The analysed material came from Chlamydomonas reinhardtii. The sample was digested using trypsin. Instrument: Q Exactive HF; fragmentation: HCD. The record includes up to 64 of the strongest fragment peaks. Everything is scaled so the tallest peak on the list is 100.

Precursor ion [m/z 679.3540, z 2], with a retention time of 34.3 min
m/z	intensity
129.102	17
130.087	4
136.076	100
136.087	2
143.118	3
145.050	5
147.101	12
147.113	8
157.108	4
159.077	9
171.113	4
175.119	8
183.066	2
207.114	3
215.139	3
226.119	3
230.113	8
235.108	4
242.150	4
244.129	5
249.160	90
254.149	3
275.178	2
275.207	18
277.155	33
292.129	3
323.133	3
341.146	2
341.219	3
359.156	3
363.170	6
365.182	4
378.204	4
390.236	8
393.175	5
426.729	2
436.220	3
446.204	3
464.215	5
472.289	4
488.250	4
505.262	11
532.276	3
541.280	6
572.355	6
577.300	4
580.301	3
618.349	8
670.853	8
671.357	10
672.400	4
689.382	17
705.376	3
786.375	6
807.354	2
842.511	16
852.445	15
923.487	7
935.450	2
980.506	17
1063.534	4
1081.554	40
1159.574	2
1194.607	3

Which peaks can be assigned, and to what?
147.113 (y1 +K), 275.207 (y2 +K), 390.236 (y3 +D), 505.262 (y4 +D), 618.349 (y5 +I), 689.382 (y6 +A), 852.445 (y7 +Y), 426.729 (y7^2+), 923.487 (y8 +A), 980.506 (y9 +G), 1081.554 (y10 +T), 541.280 (y10^2+), 277.155 (b2 +YL), 378.204 (b3 +T), 129.102 (y1-H2O), 130.087 (y1-NH3), 1063.534 (y10-H2O), 532.276 (y10-H2O^2+), 488.250 (b5-H2O), 249.160 (a2), 159.077 (int. TG), 207.114 (int. AY-CO), 215.139 (int. LT), 230.113 (int. TGA), 235.108 (int. AY), 244.129 (int. DK), 292.129 (int. GAY), 359.156 (int. DDK), 393.175 (int. TGAY), 136.076 (Imm-Y)

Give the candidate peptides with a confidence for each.
YLTGAYAIDDKK (almost certain, 99%)

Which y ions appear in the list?
y1, y2, y3, y4, y5, y6, y7, y8, y9 and y10.

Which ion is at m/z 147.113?
m/z 147.113: y1, the last residue (K), charge 1+.

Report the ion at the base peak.
m/z 136.076 represents Imm-Y, namely the immonium ion of tyrosine.